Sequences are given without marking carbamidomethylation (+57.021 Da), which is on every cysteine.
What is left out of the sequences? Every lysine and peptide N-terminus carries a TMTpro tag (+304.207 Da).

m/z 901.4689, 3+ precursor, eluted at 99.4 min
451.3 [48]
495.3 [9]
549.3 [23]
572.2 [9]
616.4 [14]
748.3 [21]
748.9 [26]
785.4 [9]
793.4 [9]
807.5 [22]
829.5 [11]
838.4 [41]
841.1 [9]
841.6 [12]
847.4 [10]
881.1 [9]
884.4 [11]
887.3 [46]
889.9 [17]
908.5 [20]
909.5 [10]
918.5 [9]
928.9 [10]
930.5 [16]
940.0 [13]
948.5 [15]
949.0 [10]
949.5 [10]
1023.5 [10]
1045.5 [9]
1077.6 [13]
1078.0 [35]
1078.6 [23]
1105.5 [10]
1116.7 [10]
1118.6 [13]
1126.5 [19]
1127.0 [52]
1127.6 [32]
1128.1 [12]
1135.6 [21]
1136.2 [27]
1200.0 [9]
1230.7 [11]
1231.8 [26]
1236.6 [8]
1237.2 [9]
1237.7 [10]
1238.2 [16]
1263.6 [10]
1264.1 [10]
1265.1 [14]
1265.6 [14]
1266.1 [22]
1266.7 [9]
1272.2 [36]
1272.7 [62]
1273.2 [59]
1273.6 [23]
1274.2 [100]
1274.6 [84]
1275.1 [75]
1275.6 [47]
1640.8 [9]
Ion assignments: 451.3 (y1), 807.5 (y5), 908.5 (y6), 1045.5 (y7), 1116.7 (y8), 928.9 (y15^2), 1078.0 (y18^2), 549.3 (b2), 748.3 (b4), 847.4 (b5), 918.5 (b6), 1118.6 (b8), 1231.8 (b9), 948.5 (b15^2), 1127.0 (b19^2), 829.5 (b5-H2O or b13^2), 909.5 (y6 M+1)
Best candidate: EDAQVAAEILEIADTPSGDK with a sodium ion in place of a proton (+21.982 Da); the site is not settled
P(correct): 0.40

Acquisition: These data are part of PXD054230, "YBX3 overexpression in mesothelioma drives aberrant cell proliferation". The sample originates from Homo sapiens. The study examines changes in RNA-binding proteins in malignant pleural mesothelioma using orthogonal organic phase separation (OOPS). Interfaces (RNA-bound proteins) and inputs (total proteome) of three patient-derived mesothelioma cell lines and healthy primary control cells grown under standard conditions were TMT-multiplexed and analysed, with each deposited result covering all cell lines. Peptides were produced with trypsin as the protease. Mass spectrometer: Orbitrap Fusion Lumos. Fragmentation method: CID. Fragment tolerance: 0.5 m/z.